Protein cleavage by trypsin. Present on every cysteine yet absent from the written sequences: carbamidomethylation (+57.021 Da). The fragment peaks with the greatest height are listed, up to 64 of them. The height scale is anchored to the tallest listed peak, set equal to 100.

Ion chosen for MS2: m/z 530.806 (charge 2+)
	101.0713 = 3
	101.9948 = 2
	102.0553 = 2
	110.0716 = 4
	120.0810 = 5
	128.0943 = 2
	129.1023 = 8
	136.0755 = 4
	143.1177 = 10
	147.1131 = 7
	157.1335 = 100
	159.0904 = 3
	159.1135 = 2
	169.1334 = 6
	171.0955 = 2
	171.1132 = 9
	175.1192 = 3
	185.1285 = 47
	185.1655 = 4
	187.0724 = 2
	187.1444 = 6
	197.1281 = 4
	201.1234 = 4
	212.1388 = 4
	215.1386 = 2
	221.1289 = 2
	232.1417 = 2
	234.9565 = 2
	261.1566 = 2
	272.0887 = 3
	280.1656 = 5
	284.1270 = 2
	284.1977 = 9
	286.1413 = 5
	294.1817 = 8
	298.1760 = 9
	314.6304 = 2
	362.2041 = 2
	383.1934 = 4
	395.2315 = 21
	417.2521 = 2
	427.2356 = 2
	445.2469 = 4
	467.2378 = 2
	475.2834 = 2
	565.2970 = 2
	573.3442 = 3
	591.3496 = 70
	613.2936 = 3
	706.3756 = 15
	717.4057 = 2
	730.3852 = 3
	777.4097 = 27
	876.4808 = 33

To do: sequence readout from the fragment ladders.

Neutral precursor mass: 1059.597 Da, from m/z 530.806 at charge 2+.

In the y series, reading runs from the C-terminus and begins at water plus a proton (19.018):
y1 147.1131: +128.0953 = K
y2 294.1817: +147.0686 = F
y3 395.2315: +101.0498 = T
y5 591.3496: +196.1181 = a gap that fits P + V (order open)
y6 706.3756: +115.0260 = D
y7 777.4097: +71.0341 = A
y8 876.4808: +99.0711 = V
From the last y ion to the whole peptide (MH+): 184.12 = a gap that fits A + L/I (order open)

b series, reading in from the N-terminus, initial value a proton (1.007):
b2 185.1285: +184.1212 = a gap that fits A + L/I (order open)
b3 284.1977: +99.0692 = V

Sequence with mass gaps: {184.1212}VAD{196.1181}TFK.

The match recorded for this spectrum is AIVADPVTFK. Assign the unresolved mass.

184.1212 = AI (calculated 184.121)
196.1181 = PV (calculated 196.121)
Calculated mass 1059.596 Da; observed 1059.597 Da.

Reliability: 0.99
Assigned peaks: [(120.0810, "imm(F)"), (129.1023, "y_1-H2O"), (143.1177, "VA-CO internal"), (147.1131, "y_1"), (157.1335, "a_2"), (169.1334, "PV-CO internal"), (171.1132, "VA internal"), (185.1285, "b_2"), (187.0724, "AD internal"), (197.1281, "PV internal"), (201.1234, "VT internal"), (280.1656, "PVT-H2O internal"), (284.1977, "b_3"), (286.1413, "VAD internal"), (294.1817, "y_2"), (298.1760, "PVT internal"), (383.1934, "VADP internal"), (395.2315, "y_3"), (445.2469, "PVTF internal"), (573.3442, "y_5-H2O"), (591.3496, "y_5"), (706.3756, "y_6"), (777.4097, "y_7"), (876.4808, "y_8")]